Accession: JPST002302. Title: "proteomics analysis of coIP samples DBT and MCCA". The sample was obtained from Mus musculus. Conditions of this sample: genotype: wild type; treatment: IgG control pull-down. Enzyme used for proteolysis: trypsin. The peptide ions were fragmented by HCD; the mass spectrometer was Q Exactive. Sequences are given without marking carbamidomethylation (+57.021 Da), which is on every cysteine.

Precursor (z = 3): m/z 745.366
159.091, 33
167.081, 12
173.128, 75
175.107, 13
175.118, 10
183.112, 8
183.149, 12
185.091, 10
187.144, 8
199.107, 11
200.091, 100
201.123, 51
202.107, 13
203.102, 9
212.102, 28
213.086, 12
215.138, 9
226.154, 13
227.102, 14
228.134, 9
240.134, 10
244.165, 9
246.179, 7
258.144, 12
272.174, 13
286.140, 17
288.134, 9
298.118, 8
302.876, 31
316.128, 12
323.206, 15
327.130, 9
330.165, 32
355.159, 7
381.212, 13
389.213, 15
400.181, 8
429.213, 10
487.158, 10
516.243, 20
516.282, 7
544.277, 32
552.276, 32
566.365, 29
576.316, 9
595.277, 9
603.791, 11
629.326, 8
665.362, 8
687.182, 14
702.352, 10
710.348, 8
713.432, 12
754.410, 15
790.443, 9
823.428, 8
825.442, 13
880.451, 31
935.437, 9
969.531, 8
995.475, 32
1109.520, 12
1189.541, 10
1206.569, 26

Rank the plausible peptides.
SLEWIGDINPNN[Deamidated]GGTIYNQK (90%)

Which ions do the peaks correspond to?
389.213 = y3; 552.276 = y4; 665.362 = y5; 823.428 = y7; 880.451 = y8; 995.475 = y9; 1109.520 = y10; 1206.569 = y11; 603.791 = y11^2; 201.123 = b2; 330.165 = b3; 516.243 = b4; 629.326 = b5; 258.144 = y2-NH3; 1189.541 = y11-NH3; 595.277 = y11-NH3^2; 183.112 = b2-H2O; 173.128 = a2; 187.144 = internal-TI-CO; 212.102 = internal-NP; 215.138 = internal-TI; 228.134 = internal-IN; 286.140 = internal-IGD; 288.134 = internal-EW-CO; 298.118 = internal-EW-H2O; 316.128 = internal-EW; 327.130 = internal-PNN[Deamidated]; 400.181 = internal-GDIN; 429.213 = internal-LEW; 159.091 = imm(W)

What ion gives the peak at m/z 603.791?
The ion y11^2 gives the peak at m/z 603.791; it corresponds to the last 11 residues (PNNGGTIYNQK), charge 2+.